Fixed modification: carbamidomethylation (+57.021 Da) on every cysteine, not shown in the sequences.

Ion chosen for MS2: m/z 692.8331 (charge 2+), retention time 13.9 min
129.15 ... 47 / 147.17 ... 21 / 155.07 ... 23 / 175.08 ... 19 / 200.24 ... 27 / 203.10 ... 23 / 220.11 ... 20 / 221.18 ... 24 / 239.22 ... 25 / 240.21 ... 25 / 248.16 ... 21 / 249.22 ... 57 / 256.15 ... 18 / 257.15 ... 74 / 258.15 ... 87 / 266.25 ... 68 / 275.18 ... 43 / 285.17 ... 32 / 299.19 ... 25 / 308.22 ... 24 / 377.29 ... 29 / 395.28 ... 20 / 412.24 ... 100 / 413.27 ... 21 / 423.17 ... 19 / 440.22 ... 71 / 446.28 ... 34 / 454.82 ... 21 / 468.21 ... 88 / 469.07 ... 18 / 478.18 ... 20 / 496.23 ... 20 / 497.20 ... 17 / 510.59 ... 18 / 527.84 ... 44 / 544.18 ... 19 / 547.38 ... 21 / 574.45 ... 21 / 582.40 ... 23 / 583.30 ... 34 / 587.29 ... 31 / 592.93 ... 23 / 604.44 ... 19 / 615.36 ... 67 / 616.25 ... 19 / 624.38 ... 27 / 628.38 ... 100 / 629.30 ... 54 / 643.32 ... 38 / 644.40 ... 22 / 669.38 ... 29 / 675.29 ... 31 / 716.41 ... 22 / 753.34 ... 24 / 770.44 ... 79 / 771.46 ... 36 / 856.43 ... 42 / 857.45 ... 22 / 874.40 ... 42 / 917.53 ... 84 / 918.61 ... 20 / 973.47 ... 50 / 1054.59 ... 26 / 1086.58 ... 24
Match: SDQHFTSAVHQK
Est. probability: 0.99
Close rivals: none in contention
Precursor mass error: -1.1 ppm; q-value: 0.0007; From protein: Unconventional myosin-VI (MYO6, Q9UM54); Position in protein: 539-550; Organism: Homo sapiens
Fragment annotation: y1 147.17, y2 275.18, y3 412.24, y5 582.40, y6 669.38, y7 770.44, y8 917.53, y9 1054.59, y9++ 527.84, b2 203.10, b4 468.21, b5 615.36, b6 716.41, b8 874.40, b9 973.47, y1-H2O 129.15, y2-H2O 257.15, y3-NH3 395.28, a2 175.08, a4 440.22, a5 587.29, y3 isotope 413.27, b4 isotope 469.07, b5 isotope 616.25, y7 isotope 771.46, y8 isotope 918.61

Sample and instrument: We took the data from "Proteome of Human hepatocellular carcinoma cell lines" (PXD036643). This sample is of Homo sapiens origin. The digest was prepared with trypsin. MS/MS on Q Exactive HF, fragmentation by HCD. MS2 resolution: low (0.5 m/z tolerance).